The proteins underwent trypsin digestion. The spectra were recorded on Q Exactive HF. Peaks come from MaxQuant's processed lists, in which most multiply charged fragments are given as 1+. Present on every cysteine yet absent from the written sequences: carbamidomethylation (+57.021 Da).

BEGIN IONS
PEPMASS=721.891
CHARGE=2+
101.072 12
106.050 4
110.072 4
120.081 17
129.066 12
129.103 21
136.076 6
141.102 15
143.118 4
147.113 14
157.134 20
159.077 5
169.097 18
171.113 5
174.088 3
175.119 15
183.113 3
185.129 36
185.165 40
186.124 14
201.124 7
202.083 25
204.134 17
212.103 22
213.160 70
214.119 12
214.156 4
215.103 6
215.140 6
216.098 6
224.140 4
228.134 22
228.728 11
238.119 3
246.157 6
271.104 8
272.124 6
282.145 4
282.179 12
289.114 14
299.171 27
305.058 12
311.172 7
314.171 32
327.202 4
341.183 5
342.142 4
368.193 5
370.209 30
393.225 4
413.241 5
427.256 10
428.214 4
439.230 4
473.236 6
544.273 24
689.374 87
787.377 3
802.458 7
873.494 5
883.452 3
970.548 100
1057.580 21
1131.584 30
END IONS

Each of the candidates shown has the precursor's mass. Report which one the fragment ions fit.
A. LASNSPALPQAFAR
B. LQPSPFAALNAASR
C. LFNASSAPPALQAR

Which one? A, LASNSPALPQAFAR.

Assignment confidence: very high, 98%
Identified fragments: y9 970.548, y6 689.374, b2 185.129, y10 1057.580, a2 157.134, imm. F 120.081, y1 175.119, internal-SNS 289.114, imm. Q 101.072, internal-PAL 282.179, internal-SNS-H2O 271.104, y7 802.458, b5 473.236, y2 246.157, y8 873.494, b4-H2O 368.193, y3 393.225